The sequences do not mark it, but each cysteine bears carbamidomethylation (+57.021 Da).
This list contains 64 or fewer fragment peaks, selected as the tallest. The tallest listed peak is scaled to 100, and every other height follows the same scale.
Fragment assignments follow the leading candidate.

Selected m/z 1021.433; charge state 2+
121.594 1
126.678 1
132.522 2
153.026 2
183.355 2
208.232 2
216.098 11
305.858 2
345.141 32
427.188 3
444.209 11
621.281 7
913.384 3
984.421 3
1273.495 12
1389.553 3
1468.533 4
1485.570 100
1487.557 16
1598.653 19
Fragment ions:
216.098,b2
345.141,b3
444.209,b4
621.281,y5
913.384,y7
984.421,y8
1273.495,y10
1485.570,y12
1598.653,y13
Candidate: TNEVLPDCEAYEAQCSR
P(correct): 0.99
Other possibilities: none
Modifications: only the fixed ones
Molecular formula: C82H128N24O33S2
Calculated monoisotopic mass: 2040.8517 Da
Matched intensity: 84%
Cleavages seen: 8 of 16
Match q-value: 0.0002
Protein match: Hemolin (LOC113507179, A0A7E5WY89)
Position in protein: 2521-2537
Observed mass: 2040.851 Da

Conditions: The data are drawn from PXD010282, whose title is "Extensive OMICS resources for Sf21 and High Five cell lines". Species listed for the study: Spodoptera frugiperda and Trichoplusia ni. Recorded for this sample: strain: High Five; material: cells; extract: tryptic peptides, high pH reversed-phase prefractionated; method: MaxQuant Andromeda peak list, HCD FTMS. Protease for the digest: trypsin. Fragment m/z values are singly charged equivalents where a charge could be assigned, and as recorded otherwise.